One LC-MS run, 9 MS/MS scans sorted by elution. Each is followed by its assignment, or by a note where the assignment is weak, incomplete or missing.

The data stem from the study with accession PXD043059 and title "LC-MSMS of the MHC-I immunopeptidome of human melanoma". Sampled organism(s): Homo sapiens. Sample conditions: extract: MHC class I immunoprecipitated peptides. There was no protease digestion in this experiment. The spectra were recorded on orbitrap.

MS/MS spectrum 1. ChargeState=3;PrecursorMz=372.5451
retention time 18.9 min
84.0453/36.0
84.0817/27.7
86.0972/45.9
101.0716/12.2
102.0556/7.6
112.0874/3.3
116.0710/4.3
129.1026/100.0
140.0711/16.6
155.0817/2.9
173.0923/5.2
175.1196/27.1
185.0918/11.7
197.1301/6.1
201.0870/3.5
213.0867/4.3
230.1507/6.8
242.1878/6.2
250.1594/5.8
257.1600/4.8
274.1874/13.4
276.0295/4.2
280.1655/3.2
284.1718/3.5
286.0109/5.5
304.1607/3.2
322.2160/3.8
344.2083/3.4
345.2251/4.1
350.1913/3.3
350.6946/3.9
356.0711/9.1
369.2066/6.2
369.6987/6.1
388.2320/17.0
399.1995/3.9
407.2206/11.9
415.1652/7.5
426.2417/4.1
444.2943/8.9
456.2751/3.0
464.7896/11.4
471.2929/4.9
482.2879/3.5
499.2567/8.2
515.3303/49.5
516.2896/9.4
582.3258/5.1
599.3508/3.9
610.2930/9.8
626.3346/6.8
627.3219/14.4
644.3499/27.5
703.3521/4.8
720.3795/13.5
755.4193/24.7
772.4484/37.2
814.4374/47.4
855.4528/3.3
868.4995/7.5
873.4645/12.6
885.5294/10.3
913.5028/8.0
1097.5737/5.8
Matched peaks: none made
Sequence: no reliable match

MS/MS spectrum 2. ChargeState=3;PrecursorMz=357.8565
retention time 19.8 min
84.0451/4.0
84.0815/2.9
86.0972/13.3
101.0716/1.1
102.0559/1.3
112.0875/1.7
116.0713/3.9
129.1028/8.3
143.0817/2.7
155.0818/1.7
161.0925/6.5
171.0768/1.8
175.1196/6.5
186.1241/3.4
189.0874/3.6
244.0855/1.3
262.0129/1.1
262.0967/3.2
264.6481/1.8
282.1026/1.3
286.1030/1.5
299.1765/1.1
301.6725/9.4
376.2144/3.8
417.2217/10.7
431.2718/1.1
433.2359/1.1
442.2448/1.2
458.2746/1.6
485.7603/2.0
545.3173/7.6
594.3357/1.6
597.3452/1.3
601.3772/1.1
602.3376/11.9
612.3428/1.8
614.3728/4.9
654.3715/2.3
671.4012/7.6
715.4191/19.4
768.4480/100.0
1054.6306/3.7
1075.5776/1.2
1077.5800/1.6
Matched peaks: 175.1196: y1, 614.3728: y5, 671.4012: y6, 768.4480: y7, 442.2448: y8++, 485.7603: y9++, 189.0874: b2, 597.3452: y5-NH3, 299.1765: y5-NH3++, 654.3715: y6-NH3, 376.2144: y7-NH3++, 433.2359: y8-H2O++, 171.0768: b2-H2O, 286.1030: b3-H2O, 161.0925: a2, 155.0818: PG internal, 594.3357: PGPSVR internal, 112.0875: Imm-R-NH3
Sequence: TSDPGPSVRR - 98%
Calculated monoisotopic mass: 1070.5469 Da

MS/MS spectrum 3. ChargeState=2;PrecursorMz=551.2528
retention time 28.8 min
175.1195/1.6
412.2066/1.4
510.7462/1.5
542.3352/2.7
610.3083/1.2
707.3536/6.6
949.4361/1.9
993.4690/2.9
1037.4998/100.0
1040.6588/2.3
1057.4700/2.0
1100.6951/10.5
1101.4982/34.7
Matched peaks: none made
Sequence: no reliable match

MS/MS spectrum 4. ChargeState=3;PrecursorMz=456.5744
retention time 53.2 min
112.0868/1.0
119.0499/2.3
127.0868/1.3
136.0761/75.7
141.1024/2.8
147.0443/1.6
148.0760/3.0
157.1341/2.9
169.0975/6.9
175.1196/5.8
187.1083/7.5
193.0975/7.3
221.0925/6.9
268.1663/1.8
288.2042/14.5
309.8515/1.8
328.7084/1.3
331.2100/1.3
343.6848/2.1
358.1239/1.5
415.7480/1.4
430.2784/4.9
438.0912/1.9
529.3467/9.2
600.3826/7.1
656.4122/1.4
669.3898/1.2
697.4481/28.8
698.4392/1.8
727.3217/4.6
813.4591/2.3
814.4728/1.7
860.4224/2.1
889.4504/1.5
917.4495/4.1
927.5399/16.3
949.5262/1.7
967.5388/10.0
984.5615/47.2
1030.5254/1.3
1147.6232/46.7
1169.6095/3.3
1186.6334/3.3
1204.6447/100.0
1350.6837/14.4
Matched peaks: 175.1196: y1, 288.2042: y2, 415.7480: y7++, 927.5399: y8, 984.5615: y9, 1147.6232: y10, 1204.6447: y11, 221.0925: b2, 813.4591: y7-NH3, 967.5388: y9-NH3, 1186.6334: y11-H2O, 193.0975: a2, 112.0868: Imm-R-NH3, 136.0761: Imm-Y
Sequence: YGYGPGSLRELR - 95%
Calculated monoisotopic mass: 1366.6993 Da

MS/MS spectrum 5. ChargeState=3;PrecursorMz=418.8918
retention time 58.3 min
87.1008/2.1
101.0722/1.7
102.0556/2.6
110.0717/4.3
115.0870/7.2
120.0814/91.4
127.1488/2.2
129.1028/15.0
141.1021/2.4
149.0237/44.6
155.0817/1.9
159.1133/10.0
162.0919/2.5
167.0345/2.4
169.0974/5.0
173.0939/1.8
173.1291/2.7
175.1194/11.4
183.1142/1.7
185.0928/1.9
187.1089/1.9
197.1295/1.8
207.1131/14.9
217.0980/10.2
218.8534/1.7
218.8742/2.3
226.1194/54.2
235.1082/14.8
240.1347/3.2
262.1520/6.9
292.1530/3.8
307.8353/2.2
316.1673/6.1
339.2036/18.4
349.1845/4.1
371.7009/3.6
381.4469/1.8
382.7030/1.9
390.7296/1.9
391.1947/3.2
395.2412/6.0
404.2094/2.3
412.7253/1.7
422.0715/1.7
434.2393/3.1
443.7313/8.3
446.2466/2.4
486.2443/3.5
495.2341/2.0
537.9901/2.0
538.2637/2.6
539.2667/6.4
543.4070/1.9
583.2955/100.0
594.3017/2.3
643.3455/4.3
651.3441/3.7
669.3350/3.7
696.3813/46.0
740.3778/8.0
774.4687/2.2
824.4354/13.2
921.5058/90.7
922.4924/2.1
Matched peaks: none made
Sequence: unknown

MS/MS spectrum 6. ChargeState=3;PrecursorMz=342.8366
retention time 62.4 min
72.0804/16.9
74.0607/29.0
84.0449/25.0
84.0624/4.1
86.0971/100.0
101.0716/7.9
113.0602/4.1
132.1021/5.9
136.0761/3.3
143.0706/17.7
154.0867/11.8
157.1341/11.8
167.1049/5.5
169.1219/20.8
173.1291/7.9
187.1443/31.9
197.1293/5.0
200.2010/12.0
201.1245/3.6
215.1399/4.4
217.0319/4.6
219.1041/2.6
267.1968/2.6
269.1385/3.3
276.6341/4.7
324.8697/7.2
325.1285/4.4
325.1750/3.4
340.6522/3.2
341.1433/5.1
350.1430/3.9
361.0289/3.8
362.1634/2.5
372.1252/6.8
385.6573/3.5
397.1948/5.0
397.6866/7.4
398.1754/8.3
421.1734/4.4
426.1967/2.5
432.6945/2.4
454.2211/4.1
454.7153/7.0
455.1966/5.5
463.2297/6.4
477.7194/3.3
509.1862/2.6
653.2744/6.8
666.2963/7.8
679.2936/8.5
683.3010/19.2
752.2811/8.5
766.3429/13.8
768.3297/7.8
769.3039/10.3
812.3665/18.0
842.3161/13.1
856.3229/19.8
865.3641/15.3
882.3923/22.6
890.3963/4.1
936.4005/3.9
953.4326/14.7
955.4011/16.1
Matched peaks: none made
Sequence: unassigned

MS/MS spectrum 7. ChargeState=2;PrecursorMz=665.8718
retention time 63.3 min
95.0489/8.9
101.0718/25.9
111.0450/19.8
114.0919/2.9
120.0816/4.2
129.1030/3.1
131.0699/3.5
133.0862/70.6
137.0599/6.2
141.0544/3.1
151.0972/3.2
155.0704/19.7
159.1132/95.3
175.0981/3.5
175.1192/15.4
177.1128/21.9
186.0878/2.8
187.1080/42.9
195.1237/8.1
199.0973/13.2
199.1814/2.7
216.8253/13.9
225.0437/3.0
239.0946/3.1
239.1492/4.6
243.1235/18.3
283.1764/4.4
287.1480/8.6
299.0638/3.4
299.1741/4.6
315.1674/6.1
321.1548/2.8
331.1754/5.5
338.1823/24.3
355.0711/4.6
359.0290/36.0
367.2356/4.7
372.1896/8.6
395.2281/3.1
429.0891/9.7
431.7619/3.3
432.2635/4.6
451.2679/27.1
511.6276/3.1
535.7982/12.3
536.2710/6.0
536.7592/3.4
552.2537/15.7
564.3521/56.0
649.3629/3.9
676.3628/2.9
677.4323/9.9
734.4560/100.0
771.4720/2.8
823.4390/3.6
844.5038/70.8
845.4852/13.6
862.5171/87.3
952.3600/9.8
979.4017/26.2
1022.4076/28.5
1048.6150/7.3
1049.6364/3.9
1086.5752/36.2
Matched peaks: none made
Sequence: unassigned

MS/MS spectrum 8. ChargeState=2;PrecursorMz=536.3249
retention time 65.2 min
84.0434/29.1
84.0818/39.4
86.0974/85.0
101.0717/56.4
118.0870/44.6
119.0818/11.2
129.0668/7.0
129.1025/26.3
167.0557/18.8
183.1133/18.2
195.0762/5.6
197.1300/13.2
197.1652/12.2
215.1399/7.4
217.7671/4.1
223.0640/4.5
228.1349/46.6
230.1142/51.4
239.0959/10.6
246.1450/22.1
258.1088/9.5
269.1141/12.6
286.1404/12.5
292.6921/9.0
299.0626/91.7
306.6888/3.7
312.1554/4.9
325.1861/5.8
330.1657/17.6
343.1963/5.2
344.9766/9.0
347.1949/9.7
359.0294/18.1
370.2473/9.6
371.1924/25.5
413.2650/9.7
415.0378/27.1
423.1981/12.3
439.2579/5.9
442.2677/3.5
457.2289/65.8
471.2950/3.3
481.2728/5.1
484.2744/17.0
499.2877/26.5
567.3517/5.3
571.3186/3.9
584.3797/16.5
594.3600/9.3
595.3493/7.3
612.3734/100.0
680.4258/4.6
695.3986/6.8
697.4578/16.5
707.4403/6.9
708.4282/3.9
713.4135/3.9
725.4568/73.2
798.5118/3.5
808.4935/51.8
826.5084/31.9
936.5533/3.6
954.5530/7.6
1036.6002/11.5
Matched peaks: 118.0870: y1, 246.1450: y2, 347.1949: y3, 370.2473: b3, 499.2877: b4, 612.3734: b5, 306.6888: b5++, 725.4568: b6, 826.5084: b7, 954.5530: b8, 228.1349: y2-H2O, 330.1657: y3-NH3, 442.2677: y4-H2O, 481.2728: b4-H2O, 594.3600: b5-H2O, 595.3493: b5-NH3, 707.4403: b6-H2O, 708.4282: b6-NH3, 808.4935: b7-H2O, 936.5533: b8-H2O, 471.2950: a4, 584.3797: a5, 697.4578: a6, 798.5118: a7, 197.1300: LT-H2O internal, 215.1399: LT internal, 230.1142: TQ internal, 258.1088: QE internal, 325.1861: LTQ-H2O internal, 343.1963: LTQ internal, 371.1924: IQE internal, 484.2744: IQEI internal, 84.0434: Imm-E-H2O, 84.0818: Imm-K-NH3, 86.0974: Imm-L/I, 101.0717: Imm-Q
Sequence: KIQEILTQV - 90%
Calculated monoisotopic mass: 1070.6336 Da

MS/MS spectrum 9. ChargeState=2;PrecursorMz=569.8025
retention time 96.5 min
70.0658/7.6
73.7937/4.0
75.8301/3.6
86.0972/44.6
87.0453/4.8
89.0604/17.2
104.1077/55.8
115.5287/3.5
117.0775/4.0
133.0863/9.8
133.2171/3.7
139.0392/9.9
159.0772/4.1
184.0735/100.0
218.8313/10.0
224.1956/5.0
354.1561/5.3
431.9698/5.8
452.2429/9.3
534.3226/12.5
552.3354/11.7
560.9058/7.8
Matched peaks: none made
Sequence: none found